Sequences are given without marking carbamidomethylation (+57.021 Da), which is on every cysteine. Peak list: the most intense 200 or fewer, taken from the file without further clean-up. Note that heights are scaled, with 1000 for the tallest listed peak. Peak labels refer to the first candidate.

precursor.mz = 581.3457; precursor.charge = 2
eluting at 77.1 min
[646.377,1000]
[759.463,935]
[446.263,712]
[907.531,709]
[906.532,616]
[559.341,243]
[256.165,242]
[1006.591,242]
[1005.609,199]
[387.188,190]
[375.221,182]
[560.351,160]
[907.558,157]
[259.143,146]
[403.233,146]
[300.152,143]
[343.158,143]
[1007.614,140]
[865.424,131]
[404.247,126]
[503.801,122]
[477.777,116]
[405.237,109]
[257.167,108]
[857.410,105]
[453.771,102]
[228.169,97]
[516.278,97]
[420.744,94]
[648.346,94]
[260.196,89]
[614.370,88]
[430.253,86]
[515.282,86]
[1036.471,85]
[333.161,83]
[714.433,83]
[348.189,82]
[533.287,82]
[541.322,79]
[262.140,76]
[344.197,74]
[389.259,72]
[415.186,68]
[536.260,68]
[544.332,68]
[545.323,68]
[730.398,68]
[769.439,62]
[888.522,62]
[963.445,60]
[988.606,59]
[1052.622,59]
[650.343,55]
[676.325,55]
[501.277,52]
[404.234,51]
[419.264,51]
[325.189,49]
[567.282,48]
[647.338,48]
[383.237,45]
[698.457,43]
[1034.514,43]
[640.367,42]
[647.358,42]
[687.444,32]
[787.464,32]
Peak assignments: y2 260.196; y3 375.221; y4 446.263; y5 559.341; y6 646.377; y7 759.463; y8 906.532; y8^2 453.771; y9 1005.609; b3 256.165; b4 403.233; b8 787.464; y8-18 888.522; y10-17^2 544.332; a3 228.169; internal FIS 348.189; internal SIAD 387.188; b4+i 404.234; y8+i 907.531
What it could be:
- GVVFISIADKL [99%]
Elemental formula: C55H92N12O15 | Monoisotopic mass: 1160.6805 Da | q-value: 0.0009 | Specificity: one end was not made by the enzyme | Order not shown by the fragments: G1-V2, K10-L11

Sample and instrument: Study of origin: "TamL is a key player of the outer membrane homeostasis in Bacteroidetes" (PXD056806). The sample material stems from Flavobacterium johnsoniae. Sample conditions: medium: CYE medium. The digest was prepared with trypsin. The mass spectrometer used for acquisition was timsTOF Pro.